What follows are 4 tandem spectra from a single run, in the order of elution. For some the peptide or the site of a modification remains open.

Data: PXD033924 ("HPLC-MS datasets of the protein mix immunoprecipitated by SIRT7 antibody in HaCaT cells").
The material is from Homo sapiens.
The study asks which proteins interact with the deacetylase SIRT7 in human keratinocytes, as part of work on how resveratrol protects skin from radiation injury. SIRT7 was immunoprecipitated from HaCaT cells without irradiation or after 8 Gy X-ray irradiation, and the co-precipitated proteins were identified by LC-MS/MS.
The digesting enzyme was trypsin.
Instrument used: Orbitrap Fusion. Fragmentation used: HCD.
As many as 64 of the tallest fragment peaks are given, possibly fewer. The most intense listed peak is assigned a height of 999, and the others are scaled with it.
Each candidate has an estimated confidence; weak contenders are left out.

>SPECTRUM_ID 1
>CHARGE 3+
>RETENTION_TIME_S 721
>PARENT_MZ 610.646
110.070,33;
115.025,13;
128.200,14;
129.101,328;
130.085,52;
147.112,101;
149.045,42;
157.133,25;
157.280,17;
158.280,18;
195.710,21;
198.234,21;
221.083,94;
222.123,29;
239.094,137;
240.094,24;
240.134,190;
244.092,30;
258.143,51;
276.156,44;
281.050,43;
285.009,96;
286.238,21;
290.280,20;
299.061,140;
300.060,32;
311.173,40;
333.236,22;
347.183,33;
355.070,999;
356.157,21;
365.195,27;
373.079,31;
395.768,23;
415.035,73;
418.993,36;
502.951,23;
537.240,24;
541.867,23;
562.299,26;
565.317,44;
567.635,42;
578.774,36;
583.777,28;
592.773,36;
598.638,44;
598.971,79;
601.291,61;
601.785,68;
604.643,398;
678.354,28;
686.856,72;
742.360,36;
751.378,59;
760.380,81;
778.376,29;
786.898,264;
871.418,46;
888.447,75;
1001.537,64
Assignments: 147.112 [y1 +K] | 276.156 [y2 +E] | 760.380 [y6] | 888.447 [y7 +Q] | 1001.537 [y8 +I] | 565.317 [y9^2 +K] | 686.856 [y11^2 +NE] | 751.378 [y12^2 +E] | 786.898 [y13^2 +A] | 567.635 [y14^3 +K] | 258.143 [b2 +EK] | 129.101 [y1-H2O] | 130.085 [y1-NH3] | 742.360 [y6-H2O] | 871.418 [y7-NH3] | 678.354 [y11-NH3^2] | 778.376 [y13-NH3^2] | 240.134 [b2-H2O] | 311.173 [b3-H2O] | 604.643 [precursor-H2O^3]
Suggested sequence: EKAENEKIQNEQLEK [almost certain, 99%]
Mods: none | Share of listed intensity explained: 44% | Cleavages seen: 10 of 14 | Protein: Nucleoprotein TPR (TPR, P12270) | Position in protein: 685-699 | Protein's organism: Homo sapiens

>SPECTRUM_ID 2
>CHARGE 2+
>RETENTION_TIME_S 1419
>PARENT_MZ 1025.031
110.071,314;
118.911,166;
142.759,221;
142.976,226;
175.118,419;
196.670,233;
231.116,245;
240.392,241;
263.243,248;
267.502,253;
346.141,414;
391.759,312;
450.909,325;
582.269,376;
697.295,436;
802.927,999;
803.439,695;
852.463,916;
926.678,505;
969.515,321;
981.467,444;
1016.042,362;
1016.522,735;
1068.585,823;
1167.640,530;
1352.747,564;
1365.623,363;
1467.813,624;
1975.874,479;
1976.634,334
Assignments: 175.118 [y1 +R] | 969.515 [y8] | 1068.585 [y9 +V] | 1167.640 [y10 +V] | 1352.747 [y12 +GK] | 1467.813 [y13 +D] | 802.927 [y14^2 +H] | 852.463 [y15^2 +V] | 231.116 [b2 +VM] | 346.141 [b3 +D] | 582.269 [b5 +VH] | 697.295 [b6 +D] | 981.467 [b9 +GKV] | 1016.042 [precursor-H2O^2] | 1016.522 [precursor-NH3^2] | 110.071 [imm. H]
Suggested sequence: VMDVHDGKVVSTHEQVLR [almost certain, 99%]
Mods: none | Share of listed intensity explained: 65% | Cleavages seen: 9 of 17 | Protein: Keratin, type I cytoskeletal 14 (KRT14, P02533) | Position in protein: 452-469 | Protein's organism: Homo sapiens

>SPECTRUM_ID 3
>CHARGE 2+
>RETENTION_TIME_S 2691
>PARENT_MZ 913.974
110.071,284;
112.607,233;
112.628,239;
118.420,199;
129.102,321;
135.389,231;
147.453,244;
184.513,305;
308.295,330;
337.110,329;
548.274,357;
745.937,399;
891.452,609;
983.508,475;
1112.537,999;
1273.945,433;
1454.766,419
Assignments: 983.508 [y9] | 1112.537 [y10 +E] | 1454.766 [y13 +TLK] | 110.071 [imm. H]
Suggested sequence: MLQTLKELEAHSAEAR [about even, 60%]; else something unlisted [about even, 40%]

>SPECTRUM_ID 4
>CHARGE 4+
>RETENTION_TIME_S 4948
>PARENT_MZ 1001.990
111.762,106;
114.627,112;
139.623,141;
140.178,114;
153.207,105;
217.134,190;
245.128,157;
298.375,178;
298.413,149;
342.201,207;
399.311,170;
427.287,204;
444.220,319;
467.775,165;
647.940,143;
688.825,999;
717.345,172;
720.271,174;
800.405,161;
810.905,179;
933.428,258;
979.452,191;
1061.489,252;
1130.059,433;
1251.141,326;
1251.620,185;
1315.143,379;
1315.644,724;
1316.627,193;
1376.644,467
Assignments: 444.220 [y4] | 717.345 [y7 +SSV] | 933.428 [y9 +DT] | 1061.489 [y10 +Q] | 1376.644 [y13 +PFA] | 688.825 [y13^2] | 1316.627 [y24^2] | 342.201 [b3 +ILD] | 1130.059 [b20^2] | 1315.143 [b23^2 +LEQ] | 217.134 [internal PF-CO] | 245.128 [internal PF] | 1315.644 [b23^2 M+1]
Suggested sequence: ILDILGETC[+71.0371]KSEPVKEESSELEQPFAQDTSSVGPDR [highly likely, 90%]